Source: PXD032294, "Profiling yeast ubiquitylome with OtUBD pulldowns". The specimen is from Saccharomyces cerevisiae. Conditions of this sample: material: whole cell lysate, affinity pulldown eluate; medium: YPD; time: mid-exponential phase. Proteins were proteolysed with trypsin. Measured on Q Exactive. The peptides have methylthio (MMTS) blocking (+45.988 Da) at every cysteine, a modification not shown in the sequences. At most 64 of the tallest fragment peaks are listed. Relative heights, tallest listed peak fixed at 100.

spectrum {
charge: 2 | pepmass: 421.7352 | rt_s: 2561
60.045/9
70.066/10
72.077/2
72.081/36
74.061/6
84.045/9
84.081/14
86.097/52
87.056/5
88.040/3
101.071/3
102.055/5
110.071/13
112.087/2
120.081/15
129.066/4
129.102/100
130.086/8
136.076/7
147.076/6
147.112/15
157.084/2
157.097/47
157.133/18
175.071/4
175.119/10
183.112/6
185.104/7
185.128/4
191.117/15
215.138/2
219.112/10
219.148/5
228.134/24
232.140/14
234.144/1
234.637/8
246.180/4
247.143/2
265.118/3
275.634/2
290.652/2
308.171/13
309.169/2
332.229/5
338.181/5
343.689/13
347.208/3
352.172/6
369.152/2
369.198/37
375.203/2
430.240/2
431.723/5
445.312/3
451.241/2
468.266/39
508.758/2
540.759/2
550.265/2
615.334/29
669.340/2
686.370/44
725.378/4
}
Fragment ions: 175.119 is y1 +R; 232.140 is y2 +G; 369.198 is y3 +H; 468.266 is y4 +V; 234.637 is y4++; 615.334 is y5 +F; 308.171 is y5++; 686.370 is y6 +A; 343.689 is y6++; 157.097 is b2 +GV; 228.134 is b3 +A; 375.203 is b4 +F; 352.172 is y3-NH3; 451.241 is y4-NH3; 669.340 is y6-NH3; 129.102 is a2; 347.208 is a4; 191.117 is int. AF-CO; 219.112 is int. AF; 219.148 is int. FV-CO; 247.143 is int. FV; 72.081 is V immonium; 110.071 is H immonium; 112.087 is R-NH3 immonium; 120.081 is F immonium
Match: GVAFVHGR [very high, 99%]
Mods: none
Chemical formula: C38H59N13O9
Monoisotopic mass: 841.4559 Da
Precursor error: -0.0 ppm
Matched intensity: 66%
Cleavages seen: 6 of 7
Protein: Squalene epoxidase ERG1 (ERG1, P32476)
Residues: 145-152
Organism: Saccharomyces cerevisiae
Order not fixed by the main ion series: G1-V2